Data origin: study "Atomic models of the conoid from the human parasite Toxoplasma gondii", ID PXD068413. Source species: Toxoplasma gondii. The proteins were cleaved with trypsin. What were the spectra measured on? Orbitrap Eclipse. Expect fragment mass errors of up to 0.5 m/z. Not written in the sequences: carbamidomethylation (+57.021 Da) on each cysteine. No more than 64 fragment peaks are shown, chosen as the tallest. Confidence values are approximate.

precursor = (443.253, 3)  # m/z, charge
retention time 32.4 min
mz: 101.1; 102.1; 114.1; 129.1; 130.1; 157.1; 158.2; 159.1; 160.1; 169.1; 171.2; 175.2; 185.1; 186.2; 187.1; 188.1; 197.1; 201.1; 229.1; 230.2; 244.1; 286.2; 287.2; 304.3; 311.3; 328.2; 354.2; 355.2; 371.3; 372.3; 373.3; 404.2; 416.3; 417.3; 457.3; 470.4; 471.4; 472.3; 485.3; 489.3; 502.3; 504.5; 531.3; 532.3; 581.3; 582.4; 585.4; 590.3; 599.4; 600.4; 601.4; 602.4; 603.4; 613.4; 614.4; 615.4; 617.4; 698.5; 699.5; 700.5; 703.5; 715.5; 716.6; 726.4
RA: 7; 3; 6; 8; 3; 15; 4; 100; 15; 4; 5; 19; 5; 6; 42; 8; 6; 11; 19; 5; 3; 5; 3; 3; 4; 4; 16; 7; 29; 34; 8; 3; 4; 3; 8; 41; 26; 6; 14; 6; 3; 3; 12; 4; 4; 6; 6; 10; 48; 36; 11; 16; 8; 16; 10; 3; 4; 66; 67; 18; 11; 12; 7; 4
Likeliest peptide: RSQLQLANLER (confident, 99%)
Chemical formula: C55H98N20O18
Source protein: Uncharacterized protein (TGME49_268830, S8F0X4)
Organism: Toxoplasma gondii
Measured neutral mass: 1326.737 Da
Order not fixed by the main ion series: R1-S2, N8-L9
Ions assigned:
b3	372.3
y1	175.2
b3-18	354.2
b5	613.4
y5	602.4
y1-18	157.1
b4	485.3
y6	715.5
y4	531.3
b3 isotope	373.3
y6 isotope	716.6
y2-18	286.2
y4 isotope	532.3
b6	726.4
b2	244.1
y2	304.3